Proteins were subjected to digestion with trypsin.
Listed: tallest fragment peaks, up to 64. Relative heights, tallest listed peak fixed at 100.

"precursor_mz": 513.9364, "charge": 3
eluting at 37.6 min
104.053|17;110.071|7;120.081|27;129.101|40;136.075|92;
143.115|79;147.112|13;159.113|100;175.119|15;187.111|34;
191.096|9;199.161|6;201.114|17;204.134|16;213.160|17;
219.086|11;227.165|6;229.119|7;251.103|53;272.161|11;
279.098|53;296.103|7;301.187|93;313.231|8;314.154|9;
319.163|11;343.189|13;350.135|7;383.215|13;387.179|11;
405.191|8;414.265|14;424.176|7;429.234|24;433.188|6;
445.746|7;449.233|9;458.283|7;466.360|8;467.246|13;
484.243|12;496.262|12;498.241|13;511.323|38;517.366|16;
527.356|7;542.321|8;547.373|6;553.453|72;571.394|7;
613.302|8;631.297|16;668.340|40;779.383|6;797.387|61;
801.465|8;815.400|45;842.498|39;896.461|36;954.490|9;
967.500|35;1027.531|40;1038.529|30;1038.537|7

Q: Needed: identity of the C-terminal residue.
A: R = arginine.

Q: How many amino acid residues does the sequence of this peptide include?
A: Length: 15 residues.

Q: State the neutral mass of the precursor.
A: The calculation (m/z − 1.00728) × 3 returns 1538.787 Da.

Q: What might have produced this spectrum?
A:
- AVMSIAAVEGLDAHR - 99%

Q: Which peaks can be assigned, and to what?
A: 104.05 is Imm-M, 110.07 is Imm-H, 175.12 is y1, 383.22 is y3, 484.24 is y9^2, 498.24 is y4, 668.34 is y6, 779.38 is y7-H2O, 797.39 is y7, 896.46 is y8, 967.50 is y9, 1038.53 is y10

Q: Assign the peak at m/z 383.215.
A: At m/z 383.215: y3, corresponding to the last 3 residues (AHR), charge 1+.